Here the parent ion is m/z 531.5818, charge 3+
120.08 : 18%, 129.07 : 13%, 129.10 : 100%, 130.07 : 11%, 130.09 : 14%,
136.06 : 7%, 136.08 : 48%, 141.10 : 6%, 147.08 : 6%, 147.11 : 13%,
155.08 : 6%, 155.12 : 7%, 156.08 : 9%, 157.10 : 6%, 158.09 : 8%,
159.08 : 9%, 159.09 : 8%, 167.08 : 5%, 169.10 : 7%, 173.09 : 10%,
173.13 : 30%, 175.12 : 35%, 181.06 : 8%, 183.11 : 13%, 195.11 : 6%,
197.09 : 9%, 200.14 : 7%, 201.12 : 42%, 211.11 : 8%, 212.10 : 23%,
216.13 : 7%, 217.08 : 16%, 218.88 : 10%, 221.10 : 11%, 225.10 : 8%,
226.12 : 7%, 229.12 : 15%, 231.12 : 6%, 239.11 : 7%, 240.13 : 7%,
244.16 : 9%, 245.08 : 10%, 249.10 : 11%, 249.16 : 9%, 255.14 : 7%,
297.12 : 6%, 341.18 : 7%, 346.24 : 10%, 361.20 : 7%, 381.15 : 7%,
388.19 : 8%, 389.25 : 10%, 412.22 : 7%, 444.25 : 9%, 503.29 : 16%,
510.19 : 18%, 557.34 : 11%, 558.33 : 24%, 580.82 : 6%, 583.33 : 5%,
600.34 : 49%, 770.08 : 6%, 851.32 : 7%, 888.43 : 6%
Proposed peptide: AGDHEPEDAAPNITR
Conf.: 0.99
Modified residues: none; Error: +0.6 ppm; Explained intensity: 19%; Bond coverage: 8 of 14; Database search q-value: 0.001; Protein match: Pre-mRNA-splicing factor cwf18 (CNMCM8927_003985, A0AAN5YFC0)
Peak identities: 129.07 -> b2 | 158.09 -> y1-NH3 | 175.12 -> y1 | 381.15 -> b4 | 389.25 -> y3 | 503.29 -> y4 | 510.19 -> b5 | 600.34 -> y5 | 851.32 -> b8

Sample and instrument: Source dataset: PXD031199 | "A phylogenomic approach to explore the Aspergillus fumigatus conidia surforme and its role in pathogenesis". Sample conditions: material: conidial surface peptides (trypsin shaving); medium: potato dextrose agar. The peptides result from digestion with trypsin. Instrument | Q Exactive HF.